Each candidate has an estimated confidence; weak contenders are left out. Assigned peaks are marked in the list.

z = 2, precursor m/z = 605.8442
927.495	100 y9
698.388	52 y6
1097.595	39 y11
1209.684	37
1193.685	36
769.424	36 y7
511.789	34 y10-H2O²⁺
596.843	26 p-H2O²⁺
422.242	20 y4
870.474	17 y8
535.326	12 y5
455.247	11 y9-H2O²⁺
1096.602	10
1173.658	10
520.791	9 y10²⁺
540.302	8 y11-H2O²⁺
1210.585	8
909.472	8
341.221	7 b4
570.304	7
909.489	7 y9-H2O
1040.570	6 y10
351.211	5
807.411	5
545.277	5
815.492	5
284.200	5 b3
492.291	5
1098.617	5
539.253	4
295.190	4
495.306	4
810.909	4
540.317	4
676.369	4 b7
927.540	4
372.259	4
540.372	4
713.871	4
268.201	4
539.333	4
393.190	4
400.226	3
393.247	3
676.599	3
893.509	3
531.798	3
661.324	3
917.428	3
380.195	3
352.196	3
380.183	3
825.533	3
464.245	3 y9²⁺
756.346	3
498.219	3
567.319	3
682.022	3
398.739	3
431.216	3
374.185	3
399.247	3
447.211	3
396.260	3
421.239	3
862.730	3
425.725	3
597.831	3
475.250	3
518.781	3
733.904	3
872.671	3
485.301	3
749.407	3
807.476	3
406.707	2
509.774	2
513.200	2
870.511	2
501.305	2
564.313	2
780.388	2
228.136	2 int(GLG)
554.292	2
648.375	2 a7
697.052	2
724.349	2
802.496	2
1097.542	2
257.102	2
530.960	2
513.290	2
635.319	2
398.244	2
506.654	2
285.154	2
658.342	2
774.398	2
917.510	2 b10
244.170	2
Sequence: LGLGTAYIAGFK (secure, 99%)
Molecular formula: C58H91N13O15
Theoretical neutral mass: 1209.6758 Da
Precursor mass error: -1.6 ppm
Intensity explained: 54%
Cleavages seen: 9 of 11
Observed mass: 1209.674 Da
Order not fixed by the main ion series: A9-G10, F11-K12

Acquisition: Digested with trypsin. Run on timsTOF Pro.